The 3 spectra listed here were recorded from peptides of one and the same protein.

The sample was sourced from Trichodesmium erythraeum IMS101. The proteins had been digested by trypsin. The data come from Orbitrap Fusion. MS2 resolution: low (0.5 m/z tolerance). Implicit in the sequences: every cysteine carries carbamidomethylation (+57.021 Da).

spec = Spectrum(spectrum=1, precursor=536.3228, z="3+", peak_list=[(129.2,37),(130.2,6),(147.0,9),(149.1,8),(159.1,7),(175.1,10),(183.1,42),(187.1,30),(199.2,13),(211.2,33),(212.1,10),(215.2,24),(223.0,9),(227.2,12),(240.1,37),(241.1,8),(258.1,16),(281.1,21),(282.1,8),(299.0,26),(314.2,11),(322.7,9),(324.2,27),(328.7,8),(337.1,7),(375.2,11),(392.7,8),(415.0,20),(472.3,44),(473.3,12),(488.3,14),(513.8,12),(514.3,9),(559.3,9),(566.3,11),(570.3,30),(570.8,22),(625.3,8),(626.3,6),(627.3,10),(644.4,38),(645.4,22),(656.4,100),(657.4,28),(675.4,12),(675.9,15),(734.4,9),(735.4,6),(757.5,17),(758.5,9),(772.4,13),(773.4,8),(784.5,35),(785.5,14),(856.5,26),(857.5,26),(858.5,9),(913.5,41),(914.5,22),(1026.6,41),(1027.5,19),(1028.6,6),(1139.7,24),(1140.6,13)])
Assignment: EQPIILEKPAILSR 99%
Explained peaks: 656.4 = y(6)+, 1026.6 = y(9)+, 913.5 = y(8)+, 240.1 = b(2)-H2O+, 784.5 = y(7)+, 570.3 = y(10)++, 657.4 = y(6)+ M+1, 1139.7 = y(10)+, 914.5 = y(8)+ M+1, 1027.5 = y(9)+ M+1, 258.1 = b(2)+, 675.9 = y(12)++, 488.3 = y(4)+, 785.5 = y(7)+ M+1, 1140.6 = y(10)+ M+1, 513.8 = y(9)++, 375.2 = y(3)+, 175.1 = y(1)+, 627.3 = y(11)++, 559.3 = y(5)+, 392.7 = y(7)++, 328.7 = y(6)++, 337.1 = b(3)-H2O+

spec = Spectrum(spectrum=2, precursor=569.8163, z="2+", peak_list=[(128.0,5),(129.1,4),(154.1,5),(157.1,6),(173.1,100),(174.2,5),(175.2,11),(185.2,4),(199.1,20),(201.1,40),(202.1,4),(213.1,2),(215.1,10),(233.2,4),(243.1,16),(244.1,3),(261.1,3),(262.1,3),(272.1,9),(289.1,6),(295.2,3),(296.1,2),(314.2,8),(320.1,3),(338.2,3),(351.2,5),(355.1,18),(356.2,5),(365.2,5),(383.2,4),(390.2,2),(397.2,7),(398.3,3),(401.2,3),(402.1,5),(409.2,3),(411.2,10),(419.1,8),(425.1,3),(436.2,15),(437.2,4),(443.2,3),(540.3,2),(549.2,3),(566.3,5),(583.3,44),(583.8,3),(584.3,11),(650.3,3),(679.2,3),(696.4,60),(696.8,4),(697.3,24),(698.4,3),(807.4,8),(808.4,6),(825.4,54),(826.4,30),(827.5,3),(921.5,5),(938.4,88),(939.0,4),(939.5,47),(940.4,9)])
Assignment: TVLELFFNR 99%
Explained peaks: 173.1 = a(2)+, 938.4 = y(7)+, 696.4 = y(5)+, 825.4 = y(6)+, 583.3 = y(4)+, 201.1 = b(2)+, 826.4 = y(6)+ M+1, 436.2 = y(3)+, 175.2 = y(1)+, 272.1 = y(2)-NH3+, 807.4 = y(6)-H2O+, 419.1 = y(3)-NH3+, 314.2 = b(3)+, 289.1 = y(2)+, 157.1 = y(1)-H2O+, 566.3 = y(4)-NH3+, 921.5 = y(7)-NH3+, 437.2 = y(3)+ M+1, 443.2 = b(4)+, 425.1 = b(4)-H2O+

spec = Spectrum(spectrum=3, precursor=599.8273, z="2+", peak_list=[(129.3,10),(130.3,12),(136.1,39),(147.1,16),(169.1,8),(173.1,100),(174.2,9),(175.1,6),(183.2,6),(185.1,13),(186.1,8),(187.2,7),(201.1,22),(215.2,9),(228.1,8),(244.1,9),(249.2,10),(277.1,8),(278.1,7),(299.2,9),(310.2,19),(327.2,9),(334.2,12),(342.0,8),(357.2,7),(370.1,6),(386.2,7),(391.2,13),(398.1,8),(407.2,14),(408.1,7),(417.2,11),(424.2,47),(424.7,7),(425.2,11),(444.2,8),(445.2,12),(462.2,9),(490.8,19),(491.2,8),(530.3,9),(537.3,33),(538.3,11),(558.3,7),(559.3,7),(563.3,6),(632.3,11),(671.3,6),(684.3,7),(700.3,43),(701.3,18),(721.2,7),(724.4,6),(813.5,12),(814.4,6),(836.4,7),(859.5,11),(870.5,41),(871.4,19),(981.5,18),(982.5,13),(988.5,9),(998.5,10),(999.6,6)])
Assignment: SLQGLYINYK 99%
Explained peaks: 173.1 = a(2)+, 424.2 = y(3)+, 700.3 = y(5)+, 870.5 = y(7)+, 136.1 = immonium Y, 537.3 = y(4)+, 201.1 = b(2)+, 310.2 = y(2)+, 701.3 = y(5)+ M+1, 981.5 = y(8)-NH3+, 147.1 = y(1)+, 407.2 = y(3)-NH3+ or y(6)++, 982.5 = y(8)-NH3+ M+1, 813.5 = y(6)+, 538.3 = y(4)+ M+1, 998.5 = y(8)+, 386.2 = b(4)+, 999.6 = y(8)+ M+1, 183.2 = b(2)-H2O+, 814.4 = y(6)+ M+1

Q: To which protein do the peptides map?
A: Chromosome segregation ATPase-like protein (Tery_1351, Q116B0).

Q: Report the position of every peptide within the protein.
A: EQPIILEKPAILSR (10-23), SLQGLYINYK (171-180), TVLELFFNR (706-714).

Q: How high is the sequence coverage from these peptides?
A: Out of 726 residues, 33; that is 5%.